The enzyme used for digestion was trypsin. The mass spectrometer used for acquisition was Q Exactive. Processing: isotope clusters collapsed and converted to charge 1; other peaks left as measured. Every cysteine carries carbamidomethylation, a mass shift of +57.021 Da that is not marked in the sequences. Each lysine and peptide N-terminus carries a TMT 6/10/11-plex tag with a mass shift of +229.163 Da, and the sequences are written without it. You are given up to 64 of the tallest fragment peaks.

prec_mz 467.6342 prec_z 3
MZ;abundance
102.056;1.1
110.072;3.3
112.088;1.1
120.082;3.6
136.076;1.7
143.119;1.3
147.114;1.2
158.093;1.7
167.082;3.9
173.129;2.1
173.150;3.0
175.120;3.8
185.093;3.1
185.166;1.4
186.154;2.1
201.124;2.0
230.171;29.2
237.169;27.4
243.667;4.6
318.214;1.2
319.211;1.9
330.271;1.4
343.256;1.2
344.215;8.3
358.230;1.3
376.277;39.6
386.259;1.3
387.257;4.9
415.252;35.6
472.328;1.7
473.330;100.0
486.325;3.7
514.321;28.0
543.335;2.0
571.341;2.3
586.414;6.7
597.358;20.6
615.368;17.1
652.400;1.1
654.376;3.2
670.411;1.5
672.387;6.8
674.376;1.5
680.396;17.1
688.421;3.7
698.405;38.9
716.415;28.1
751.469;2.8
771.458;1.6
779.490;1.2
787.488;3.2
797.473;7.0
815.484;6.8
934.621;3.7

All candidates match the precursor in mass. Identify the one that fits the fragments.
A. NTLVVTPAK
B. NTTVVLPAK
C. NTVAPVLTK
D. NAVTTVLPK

Candidate D. Tally of matched b and y ions: 2 for A, 2 for B, 3 for C and 10 for D.

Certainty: 0.99
Assignments: 473.330 y2 | 376.277 y1 | 698.405 b5-H2O | 415.252 b2 | 230.171 whole tag | 716.415 b5 | 514.321 b3 | 237.169 y2²⁺ | 597.358 b4-H2O | 615.368 b4 | 344.215 b1 | 797.473 b6-H2O | 815.484 b6 | 586.414 y3 | 387.257 a2 | 688.421 a5 | 486.325 a3 | 787.488 a6 | 173.129 internal-VT-CO | 201.124 internal-VT